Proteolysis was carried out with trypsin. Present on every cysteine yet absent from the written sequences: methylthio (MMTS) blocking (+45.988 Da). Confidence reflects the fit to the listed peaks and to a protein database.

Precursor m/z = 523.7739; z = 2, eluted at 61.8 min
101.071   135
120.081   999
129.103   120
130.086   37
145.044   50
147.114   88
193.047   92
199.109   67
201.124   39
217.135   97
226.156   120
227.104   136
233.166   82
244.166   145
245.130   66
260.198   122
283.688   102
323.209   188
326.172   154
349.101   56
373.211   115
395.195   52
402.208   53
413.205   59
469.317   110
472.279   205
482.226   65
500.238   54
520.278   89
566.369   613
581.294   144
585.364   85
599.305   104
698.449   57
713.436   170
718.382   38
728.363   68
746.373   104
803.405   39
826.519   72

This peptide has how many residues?
The peptide has 9 residues.

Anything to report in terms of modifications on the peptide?
Nope.

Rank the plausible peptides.
ACQLLPDLK
Estimated confidence: confident, 99%
Lower-ranked matches: none close

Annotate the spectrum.
147.11 y1, 260.20 y2, 472.28 y4, 585.36 y5, 698.45 y6, 349.10 b3, 129.10 y1-H2O, 130.09 y1-NH3, 193.05 a2, 101.07 imm Q